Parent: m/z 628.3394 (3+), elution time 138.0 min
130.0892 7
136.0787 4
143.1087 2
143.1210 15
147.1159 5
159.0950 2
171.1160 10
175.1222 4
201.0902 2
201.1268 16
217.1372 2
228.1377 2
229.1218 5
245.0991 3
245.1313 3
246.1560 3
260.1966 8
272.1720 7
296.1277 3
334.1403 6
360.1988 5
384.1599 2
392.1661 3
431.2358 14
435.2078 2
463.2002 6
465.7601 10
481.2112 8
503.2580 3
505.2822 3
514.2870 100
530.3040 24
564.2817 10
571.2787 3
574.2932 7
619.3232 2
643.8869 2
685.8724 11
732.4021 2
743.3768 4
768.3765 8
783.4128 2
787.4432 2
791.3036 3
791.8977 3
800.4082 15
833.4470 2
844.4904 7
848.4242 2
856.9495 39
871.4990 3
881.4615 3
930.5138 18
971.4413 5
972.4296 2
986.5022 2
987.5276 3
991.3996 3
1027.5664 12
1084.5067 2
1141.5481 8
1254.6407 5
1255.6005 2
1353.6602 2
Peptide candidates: {"AVLNDERVDELVVAQGR": 0.99}
Modifications: none
Calculated mass: 1881.9908 Da
Precursor mass error: +2.9 ppm
Matched intensity: 26%
Cleavages seen: 9 of 16
Neutral mass: 1881.996 Da
Peaks accounted for:
130.0892 7 none
136.0787 4 none
143.1087 2 none
143.1210 15 none
147.1159 5 none
159.0950 2 none
171.1160 10 none
175.1222 4 none
201.0902 2 none
201.1268 16 none
217.1372 2 none
228.1377 2 none
229.1218 5 none
245.0991 3 none
245.1313 3 none
246.1560 3 none
260.1966 8 none
272.1720 7 none
296.1277 3 none
334.1403 6 none
360.1988 5 y3+
384.1599 2 none
392.1661 3 none
431.2358 14 y4+
435.2078 2 none
463.2002 6 none
465.7601 10 none
481.2112 8 none
503.2580 3 none
505.2822 3 none
514.2870 100 none
530.3040 24 y5+
564.2817 10 none
571.2787 3 b10++
574.2932 7 none
619.3232 2 none
643.8869 2 none
685.8724 11 y12++
732.4021 2 none
743.3768 4 none
768.3765 8 none
783.4128 2 none
787.4432 2 none
791.3036 3 none
791.8977 3 y14-NH3++
800.4082 15 y14++
833.4470 2 none
844.4904 7 none
848.4242 2 none
856.9495 39 y15++
871.4990 3 y8+
881.4615 3 none
930.5138 18 none
971.4413 5 none
972.4296 2 none
986.5022 2 none
987.5276 3 none
991.3996 3 none
1027.5664 12 none
1084.5067 2 none
1141.5481 8 b10+
1254.6407 5 b11+
1255.6005 2 none
1353.6602 2 none

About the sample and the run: Enzymatic digestion was performed using trypsin. MS instrument: Q Exactive | fragmentation: HCD.